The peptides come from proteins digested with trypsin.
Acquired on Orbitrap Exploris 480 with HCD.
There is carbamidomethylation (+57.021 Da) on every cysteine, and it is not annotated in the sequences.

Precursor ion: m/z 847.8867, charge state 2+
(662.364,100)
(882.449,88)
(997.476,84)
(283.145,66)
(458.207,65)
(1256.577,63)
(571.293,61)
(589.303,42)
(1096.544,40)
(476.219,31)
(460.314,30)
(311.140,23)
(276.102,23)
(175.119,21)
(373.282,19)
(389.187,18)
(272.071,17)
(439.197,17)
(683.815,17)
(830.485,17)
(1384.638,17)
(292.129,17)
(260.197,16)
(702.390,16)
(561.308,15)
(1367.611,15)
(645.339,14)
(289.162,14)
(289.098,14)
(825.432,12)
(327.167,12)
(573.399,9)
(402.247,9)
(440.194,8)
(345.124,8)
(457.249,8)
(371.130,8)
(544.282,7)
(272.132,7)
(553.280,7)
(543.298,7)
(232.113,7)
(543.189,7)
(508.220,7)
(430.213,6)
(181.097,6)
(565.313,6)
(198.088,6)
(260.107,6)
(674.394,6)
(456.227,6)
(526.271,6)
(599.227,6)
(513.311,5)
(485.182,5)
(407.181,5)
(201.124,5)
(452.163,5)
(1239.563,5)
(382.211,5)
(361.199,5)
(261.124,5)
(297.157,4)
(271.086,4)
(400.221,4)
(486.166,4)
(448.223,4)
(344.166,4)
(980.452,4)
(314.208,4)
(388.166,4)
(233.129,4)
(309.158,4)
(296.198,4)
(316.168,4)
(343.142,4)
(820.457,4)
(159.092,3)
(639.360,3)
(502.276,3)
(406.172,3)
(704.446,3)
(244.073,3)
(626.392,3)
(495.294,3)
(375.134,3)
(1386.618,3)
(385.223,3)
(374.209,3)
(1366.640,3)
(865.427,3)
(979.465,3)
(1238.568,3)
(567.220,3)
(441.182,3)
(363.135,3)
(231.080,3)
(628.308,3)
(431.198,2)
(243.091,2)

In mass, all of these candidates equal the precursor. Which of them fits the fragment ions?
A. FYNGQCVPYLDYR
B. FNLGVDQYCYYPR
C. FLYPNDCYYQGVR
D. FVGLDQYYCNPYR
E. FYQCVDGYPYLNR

(E)
For the b and y ions, the match counts are 3 for A, 1 for B, 1 for C, 1 for D and 14 for E.

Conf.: confident
Fragment assignments: 175.119 [y1] | 289.162 [y2] | 402.247 [y3] | 565.313 [y4] | 662.364 [y5] | 825.432 [y6] | 882.449 [y7] | 997.476 [y8] | 1096.544 [y9] | 1256.577 [y10] | 1384.638 [y11] | 311.140 [b2] | 439.197 [b3] | 599.227 [b4] | 385.223 [y3-NH3] | 645.339 [y5-NH3] | 865.427 [y7-NH3] | 979.465 [y8-H2O] | 980.452 [y8-NH3] | 1238.568 [y10-H2O] | 1367.611 [y11-NH3] | 683.815 [y11-H2O^2] | 283.145 [a2] | 232.113 [internal CV-CO] | 233.129 [internal YP-CO] | 260.107 [internal CV] | 261.124 [internal YP] | 289.098 [internal QC] | 292.129 [internal YQ] | 374.209 [internal PYL] | 375.134 [internal CVD] | 388.166 [internal QCV] | 452.163 [internal YQC]